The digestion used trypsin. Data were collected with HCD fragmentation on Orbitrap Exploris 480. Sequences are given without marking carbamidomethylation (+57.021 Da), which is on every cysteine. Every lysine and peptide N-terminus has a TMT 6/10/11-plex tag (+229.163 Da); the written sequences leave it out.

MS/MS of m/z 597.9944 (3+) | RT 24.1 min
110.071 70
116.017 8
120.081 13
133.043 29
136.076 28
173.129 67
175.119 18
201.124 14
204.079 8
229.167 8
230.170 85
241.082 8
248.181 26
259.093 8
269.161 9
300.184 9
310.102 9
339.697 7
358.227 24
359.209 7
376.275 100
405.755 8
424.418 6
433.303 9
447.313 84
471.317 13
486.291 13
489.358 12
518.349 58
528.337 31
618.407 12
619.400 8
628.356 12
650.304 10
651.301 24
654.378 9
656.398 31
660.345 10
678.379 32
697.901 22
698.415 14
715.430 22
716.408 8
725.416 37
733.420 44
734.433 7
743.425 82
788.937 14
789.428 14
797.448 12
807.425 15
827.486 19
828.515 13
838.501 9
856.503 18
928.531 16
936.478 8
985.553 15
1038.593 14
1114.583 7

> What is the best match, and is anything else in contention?
QLGAGSIEECAAK (confidence 0.99)

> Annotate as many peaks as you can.
y1 at 376.275, cleaved tag at 230.170, y2 at 447.313, b6 at 743.425, int. SI-CO at 173.129, y3 at 518.349, b6-H2O at 725.416, y4 at 678.379, b3 at 528.337, b5 at 656.398, Imm-C(cam) at 133.043, b1 at 358.227, a6 at 715.430, b7 at 856.503, y5 at 807.425, b8 at 985.553, y5-H2O at 789.428, int. SI at 201.124, b2 at 471.317, a7 at 828.515, b7-H2O at 838.501, int. EE-H2O at 241.082, y6 at 936.478, int. EE at 259.093, b9 at 1114.583, y4(2+) at 339.697

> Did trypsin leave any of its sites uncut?
No missed cleavages.

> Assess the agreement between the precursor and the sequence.
Compared with the calculated m/z (597.9940), the error amounts to +0.6 ppm.